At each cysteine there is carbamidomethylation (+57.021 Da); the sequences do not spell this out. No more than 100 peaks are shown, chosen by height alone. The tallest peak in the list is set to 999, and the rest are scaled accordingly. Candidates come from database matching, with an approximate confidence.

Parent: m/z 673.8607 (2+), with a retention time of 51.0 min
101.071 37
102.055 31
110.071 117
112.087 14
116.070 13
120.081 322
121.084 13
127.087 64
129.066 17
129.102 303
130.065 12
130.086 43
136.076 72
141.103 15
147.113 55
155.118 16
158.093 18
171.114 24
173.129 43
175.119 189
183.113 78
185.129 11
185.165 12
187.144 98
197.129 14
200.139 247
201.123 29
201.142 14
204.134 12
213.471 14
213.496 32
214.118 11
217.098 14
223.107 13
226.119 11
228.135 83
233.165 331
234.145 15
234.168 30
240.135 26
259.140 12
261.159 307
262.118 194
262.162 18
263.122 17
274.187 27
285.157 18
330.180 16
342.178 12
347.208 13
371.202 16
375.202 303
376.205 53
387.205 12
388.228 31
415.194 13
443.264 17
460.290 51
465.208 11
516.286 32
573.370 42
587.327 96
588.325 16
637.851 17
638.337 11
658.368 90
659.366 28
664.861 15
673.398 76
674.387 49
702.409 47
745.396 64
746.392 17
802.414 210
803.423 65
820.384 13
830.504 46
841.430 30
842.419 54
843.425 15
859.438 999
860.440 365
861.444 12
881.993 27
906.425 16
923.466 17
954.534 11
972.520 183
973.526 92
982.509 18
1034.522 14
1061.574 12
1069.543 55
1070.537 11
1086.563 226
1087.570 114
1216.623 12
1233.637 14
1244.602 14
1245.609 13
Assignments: 175.119: y1 +R | 274.187: y2 +V | 388.228: y3 +N | 516.286: y4 +Q | 587.327: y5 +A | 658.368: y6 +A | 745.396: y7 +S | 802.414: y8 +G | 859.438: y9 +G | 972.520: y10 +I | 1086.563: y11 +N | 1233.637: y12 +F | 261.159: b2 +IF | 375.202: b3 +N | 158.093: y1-NH3 | 371.202: y3-NH3 | 841.430: y9-H2O | 842.419: y9-NH3 | 1069.543: y11-NH3 | 233.165: a2 | 347.208: a3 | 664.861: parent-H2O^2+ | 171.114: int(IG) | 200.139: int(NI-CO) | 214.118: int(NV) | 228.135: int(NI) | 262.118: int(FN) | 285.157: int(NIG) | 342.178: int(QNV) | 101.071: imm(Q) | 112.087: imm(R-NH3) | 120.081: imm(F) | 121.084: imm(F) isotope | 201.142: int(NI-CO) isotope | 234.168: a2 isotope | 262.162: b2 isotope | 263.122: int(FN) isotope | 376.205: b3 isotope | 588.325: y5 isotope | 659.366: y6 isotope | 746.392: y7 isotope | 803.423: y8 isotope | 843.425: y9-NH3 isotope | 860.440: y9 isotope | 861.444: y9 2nd isotope | 973.526: y10 isotope | 1070.537: y11-NH3 isotope | 1087.570: y11 isotope
Proposed peptides: {"IFNIGGSAAQNVR": 0.99}
Modified residues: none
Molecular formula: C58H95N19O18
Calculated mass: 1345.7102 Da
Precursor mass error: -2.5 ppm
Matched intensity: 74%
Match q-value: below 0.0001
Protein match: Translocon-associated protein subunit beta (DPMN_114027, A0A9D4KIL4)
Position in protein: 51-63
Organism: Dreissena polymorpha
Measured neutral mass: 1345.707 Da
Order not fixed by the main ion series: none

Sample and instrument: The sample was sourced from Dreissena polymorpha. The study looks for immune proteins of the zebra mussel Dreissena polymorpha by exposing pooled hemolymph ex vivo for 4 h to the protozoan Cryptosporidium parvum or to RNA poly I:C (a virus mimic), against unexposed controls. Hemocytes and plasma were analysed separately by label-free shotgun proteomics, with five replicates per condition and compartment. Proteolytic enzyme: trypsin. Instrument of acquisition: Q Exactive HF.